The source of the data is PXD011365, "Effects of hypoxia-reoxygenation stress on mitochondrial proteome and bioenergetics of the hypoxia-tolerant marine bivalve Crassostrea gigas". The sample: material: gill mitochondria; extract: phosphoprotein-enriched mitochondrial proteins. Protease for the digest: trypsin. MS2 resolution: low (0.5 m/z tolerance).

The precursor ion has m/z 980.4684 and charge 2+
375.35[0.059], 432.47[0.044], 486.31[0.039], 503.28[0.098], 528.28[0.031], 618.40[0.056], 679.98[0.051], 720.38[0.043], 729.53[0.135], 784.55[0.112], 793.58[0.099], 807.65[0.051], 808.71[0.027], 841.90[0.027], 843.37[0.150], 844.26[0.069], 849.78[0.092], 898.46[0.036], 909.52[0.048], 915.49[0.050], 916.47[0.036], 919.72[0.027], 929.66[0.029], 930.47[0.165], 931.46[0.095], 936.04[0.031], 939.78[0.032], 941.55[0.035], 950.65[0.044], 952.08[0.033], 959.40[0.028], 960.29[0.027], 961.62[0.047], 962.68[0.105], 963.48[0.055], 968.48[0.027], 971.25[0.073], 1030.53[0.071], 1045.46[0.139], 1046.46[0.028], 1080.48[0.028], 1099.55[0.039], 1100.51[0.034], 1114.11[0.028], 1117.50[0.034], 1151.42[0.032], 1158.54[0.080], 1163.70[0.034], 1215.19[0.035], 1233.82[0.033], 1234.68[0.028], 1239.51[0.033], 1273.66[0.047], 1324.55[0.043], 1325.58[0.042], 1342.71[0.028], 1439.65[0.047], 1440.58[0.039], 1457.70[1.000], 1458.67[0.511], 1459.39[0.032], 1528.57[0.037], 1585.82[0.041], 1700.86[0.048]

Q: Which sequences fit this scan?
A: FNIQPSDLDSPQGEGDIK, probability 99%

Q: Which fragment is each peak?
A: 618.40 is y6, 843.37 is y8, 930.47 is y9, 1045.46 is y10, 1158.54 is y11, 1273.66 is y12, 1457.70 is y14, 729.53 is y14^2, 793.58 is y15^2, 849.78 is y16^2, 503.28 is b4, 915.49 is b8, 1030.53 is b9, 1117.50 is b10, 1528.57 is b14, 1700.86 is b16, 1439.65 is y14-H2O, 486.31 is b4-NH3, 898.46 is b8-NH3, 1099.55 is b10-H2O, 1324.55 is b12-H2O, 784.55 is y15-H2O^2 or b7-H2O, 844.26 is y8 13C, 916.47 is b8 13C, 931.46 is y9 13C, 1046.46 is y10 13C, 1458.67 is y14 13C